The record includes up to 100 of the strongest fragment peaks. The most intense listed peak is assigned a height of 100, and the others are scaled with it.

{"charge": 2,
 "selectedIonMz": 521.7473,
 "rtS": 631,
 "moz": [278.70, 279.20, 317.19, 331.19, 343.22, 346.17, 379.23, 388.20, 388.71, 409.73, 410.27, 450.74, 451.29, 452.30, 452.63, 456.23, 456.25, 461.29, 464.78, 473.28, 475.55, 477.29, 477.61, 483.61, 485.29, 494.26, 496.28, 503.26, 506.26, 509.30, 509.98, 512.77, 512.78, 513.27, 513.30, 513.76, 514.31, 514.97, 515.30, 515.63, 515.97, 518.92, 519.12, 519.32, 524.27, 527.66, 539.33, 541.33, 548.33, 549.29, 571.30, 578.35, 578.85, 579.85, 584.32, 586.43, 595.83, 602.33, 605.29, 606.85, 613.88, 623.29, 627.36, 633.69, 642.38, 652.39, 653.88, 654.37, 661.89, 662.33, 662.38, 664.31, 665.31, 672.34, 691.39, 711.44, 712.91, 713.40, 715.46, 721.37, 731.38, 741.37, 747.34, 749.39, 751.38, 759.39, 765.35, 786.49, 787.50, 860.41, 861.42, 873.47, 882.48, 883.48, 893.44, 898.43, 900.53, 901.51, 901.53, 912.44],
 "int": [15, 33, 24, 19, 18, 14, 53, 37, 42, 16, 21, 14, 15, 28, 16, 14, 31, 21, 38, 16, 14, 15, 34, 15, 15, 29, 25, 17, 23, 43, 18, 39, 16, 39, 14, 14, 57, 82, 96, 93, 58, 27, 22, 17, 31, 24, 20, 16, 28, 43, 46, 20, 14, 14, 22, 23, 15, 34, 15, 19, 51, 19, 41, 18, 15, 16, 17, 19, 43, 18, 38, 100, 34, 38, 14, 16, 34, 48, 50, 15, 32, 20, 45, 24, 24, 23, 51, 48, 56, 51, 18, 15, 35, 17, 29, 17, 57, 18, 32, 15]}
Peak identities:
379.23,y3 +TKM
494.26,y4 +D
623.29,y5 +E
751.38,y6 +K
898.43,y7 +F
549.29,b5
664.31,b6 +D
765.35,b7 +T
893.44,b8 +K
512.77,p-H2O++
665.31,b6 M+1
Assignment: GSFKEDTKM
Confidence: fairly high
Molecular formula: C44H71N11O16S
Matched intensity: 15%
Backbone bonds with an ion: 7 of 8
Source protein: Microtubule-associated protein 1B (MAP1B, P46821)
Protein's organism: Homo sapiens
Termini: one end was not made by the enzyme

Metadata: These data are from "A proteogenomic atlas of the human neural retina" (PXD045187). The sample under study is from Homo sapiens. Sample conditions: material: neural retina; clinical group: healthy (no visual impairment). Cleaved with chymotrypsin. The peptides were measured on timsTOF Pro 2. Low-resolution MS/MS; allow 0.5 m/z on fragment masses.